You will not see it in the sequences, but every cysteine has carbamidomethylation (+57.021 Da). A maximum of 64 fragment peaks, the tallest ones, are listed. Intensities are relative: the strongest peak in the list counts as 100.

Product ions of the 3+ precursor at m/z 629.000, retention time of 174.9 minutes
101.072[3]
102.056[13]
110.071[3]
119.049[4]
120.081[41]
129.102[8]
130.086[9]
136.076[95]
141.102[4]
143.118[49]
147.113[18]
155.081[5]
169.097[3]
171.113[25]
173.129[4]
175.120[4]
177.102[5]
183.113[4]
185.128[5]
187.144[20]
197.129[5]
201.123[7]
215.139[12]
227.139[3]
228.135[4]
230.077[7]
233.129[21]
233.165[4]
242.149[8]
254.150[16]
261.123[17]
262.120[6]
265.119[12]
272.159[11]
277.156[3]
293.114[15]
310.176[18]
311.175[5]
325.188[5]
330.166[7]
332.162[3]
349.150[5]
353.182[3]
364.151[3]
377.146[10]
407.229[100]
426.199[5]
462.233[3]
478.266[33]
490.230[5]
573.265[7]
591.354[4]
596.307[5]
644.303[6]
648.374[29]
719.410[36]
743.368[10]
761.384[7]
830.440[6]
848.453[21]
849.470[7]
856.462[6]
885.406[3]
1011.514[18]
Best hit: AVTLDGGFIYEAGLAPYK [very high]
Modified residues: none; Formula: C89H133N19O26; Calculated monoisotopic mass: 1883.9669 Da; Matched intensity: 90%; Backbone bonds with an ion: 12 of 17; Observed mass: 1883.978 Da; Stretches of unproven order: A1-V2, L4-F8
Fragment matches: imm. E at 102.056 | imm. F at 120.081 | y1-H2O at 129.102 | y1-NH3 at 130.086 | imm. Y at 136.076 | int(AP-CO) at 141.102 | a2 at 143.118 | y1 at 147.113 | int(AP) at 169.097 | b2 at 171.113 | int(VT-CO) at 173.129 | int(VT-H2O) at 183.113 | int(LA) at 185.128 | int(TL-CO) at 187.144 | int(TL-H2O) at 197.129 | int(VT) at 201.123 | int(TL) at 215.139 | int(DGG) at 230.077 | int(PY-CO) at 233.129 | int(AGL) at 242.149 | b3-H2O at 254.150 | int(PY) at 261.123 | int(GGF) at 262.120 | int(YE-CO) at 265.119 | b3 at 272.159 | int(IY) at 277.156 | int(YE) at 293.114 | y2 at 310.176 | int(TLD) at 330.166 | int(APY) at 332.162 | int(YEA) at 364.151 | int(DGGF) at 377.146 | y3 at 407.229 | y4 at 478.266 | y5 at 591.354 | b7-H2O at 596.307 | y6 at 648.374 | y7 at 719.410 | b8-H2O at 743.368 | b8 at 761.384 | y8-H2O at 830.440 | y8 at 848.453 | b9-H2O at 856.462 | y9 at 1011.514

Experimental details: Material from Homo sapiens was analysed. Experimental condition: material: breast tumour tissue (FFPE) spiked with super-SILAC mix. Fragmentation mode: HCD.